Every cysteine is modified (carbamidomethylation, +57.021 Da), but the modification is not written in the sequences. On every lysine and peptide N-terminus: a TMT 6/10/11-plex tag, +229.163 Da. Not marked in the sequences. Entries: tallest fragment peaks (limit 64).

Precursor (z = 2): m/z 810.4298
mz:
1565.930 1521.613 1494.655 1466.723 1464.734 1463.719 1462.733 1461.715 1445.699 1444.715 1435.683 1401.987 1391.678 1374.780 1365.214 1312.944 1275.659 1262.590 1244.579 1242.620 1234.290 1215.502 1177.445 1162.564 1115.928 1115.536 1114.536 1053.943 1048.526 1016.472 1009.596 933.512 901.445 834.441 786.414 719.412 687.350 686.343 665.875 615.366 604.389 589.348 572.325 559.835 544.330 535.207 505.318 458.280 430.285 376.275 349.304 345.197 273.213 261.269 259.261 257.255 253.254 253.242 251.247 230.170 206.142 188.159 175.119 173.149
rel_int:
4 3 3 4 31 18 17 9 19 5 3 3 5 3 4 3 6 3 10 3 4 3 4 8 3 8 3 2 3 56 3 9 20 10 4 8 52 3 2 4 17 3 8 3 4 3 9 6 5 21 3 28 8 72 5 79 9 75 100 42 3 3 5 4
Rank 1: DLNDVDDVEK (0.99)
Formula: C63[13C]8H116N14[15N]2O26
Calculated monoisotopic mass: 1618.8456 Da
Precursor mass error: -0.3 ppm
Share of listed intensity explained: 38%
Backbone bonds with an ion: 9 of 9
From protein: Inorganic pyrophosphatase (MGAL_10B029702, A0A8B6HD25)
Protein's organism: Mytilus galloprovincialis
Observed mass: 1618.845 Da
Stretches of unproven order: none
Marked peaks: 376.275 is y1; 505.318 is y2; 604.389 is y3; 719.412 is y4; 834.441 is y5; 933.512 is y6; 1048.526 is y7; 1162.564 is y8; 1275.659 is y9; 345.197 is b1; 458.280 is b2; 572.325 is b3; 687.350 is b4; 786.414 is b5; 901.445 is b6; 1016.472 is b7; 1115.536 is b8; 1244.579 is b9; 430.285 is a2; 544.330 is a3; 230.170 is cleaved tag

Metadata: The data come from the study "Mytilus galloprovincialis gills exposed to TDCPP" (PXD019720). In terms of species, the sample is from Mytilus galloprovincialis. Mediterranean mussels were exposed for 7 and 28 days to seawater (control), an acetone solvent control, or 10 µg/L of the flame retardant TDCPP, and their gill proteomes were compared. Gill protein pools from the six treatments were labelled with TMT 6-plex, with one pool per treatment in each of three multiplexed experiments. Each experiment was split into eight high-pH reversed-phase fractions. Recorded for this sample: run type: fraction series; material: gills; mixed conditions: control, solvent control (acetone) and TDCPP 10 µg/L at 7 and 28 days; extract: high pH reversed-phase peptide fraction; fraction: fraction 1. Protease for the digest: trypsin. Instrument = LTQ Orbitrap Elite.